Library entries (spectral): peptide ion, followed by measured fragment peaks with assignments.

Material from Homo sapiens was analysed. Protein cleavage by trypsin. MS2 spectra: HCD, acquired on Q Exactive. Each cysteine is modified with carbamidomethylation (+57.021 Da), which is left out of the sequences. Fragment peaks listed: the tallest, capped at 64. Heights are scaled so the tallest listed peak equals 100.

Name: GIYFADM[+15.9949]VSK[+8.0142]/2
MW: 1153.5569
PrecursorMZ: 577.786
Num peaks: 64
101.071 3
102.055 3
110.072 10
119.049 3
120.081 22 immonium F
128.107 3
129.102 6
130.086 6
136.076 100 immonium Y
137.104 3
137.116 6 y1-18
143.118 47 a2
147.113 7
155.128 5 y1
171.113 9 b2
183.149 3
185.127 3
199.107 2
199.180 13
200.139 2
211.144 2
215.139 3
219.114 2 FA internal
224.148 2 y2-18
227.102 4
227.175 10
233.165 4
242.159 12 y2
243.134 2
244.165 3
263.070 3 DM[+15.9949] internal
270.109 2
283.144 20 YF-28 internal
298.139 3
311.139 4 YF internal
314.134 2
334.105 5 ADM[+15.9949] internal
334.140 4 FAD internal
334.176 3 b3
341.226 4 y3
357.249 5
361.194 2
389.189 2
417.177 3
424.262 6 y4-64
460.232 4
481.174 4 FADM[+15.9949] internal
488.264 5 y4
539.289 5 y5-64
580.242 2
603.286 6 y5
610.328 15 y6-64
674.326 17 y6
686.325 12
687.319 3
746.425 3
757.395 13 y7-64
760.358 3
778.366 3
815.374 2
821.392 11 y7
920.459 9 y8-64
928.451 4
984.451 4 y8
Assignment confidence: 99%

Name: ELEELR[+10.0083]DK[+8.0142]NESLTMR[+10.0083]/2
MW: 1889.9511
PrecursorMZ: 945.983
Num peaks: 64
102.055 5 a1
120.081 5
129.102 7
136.076 17
137.116 7
169.097 5
185.127 38 y1
197.129 5
201.124 5 SL internal
211.143 10
215.138 15 a2
240.134 9
243.133 8 b2
259.093 7 EE internal
282.180 36
292.131 5
307.143 16
316.167 5 y2
342.131 6
353.254 10
372.178 5 b3
378.180 7
381.249 40
408.225 5
413.165 8
431.179 7
452.259 8
465.211 23
480.315 12
549.337 10
564.279 11
617.329 17 y5
620.356 10
621.379 8
695.381 6
695.874 31 y11(2+)
751.398 5 y12-18(2+)
760.394 13 y12(2+)
767.401 5
780.412 7 b6
798.426 6
837.849 6
847.408 7
859.477 6
860.433 6
881.460 21 y14(2+)
895.436 15 b7
914.466 7
914.957 11
923.473 6
923.975 12
927.490 5
927.964 10
928.471 14
936.476 23
936.974 100 precursor-18(2+)
996.526 18 y8
1010.468 5
1093.525 5
1111.550 12 y9
1274.627 7 b10
1528.770 6
1530.764 5
1706.805 5
Assignment confidence: 99%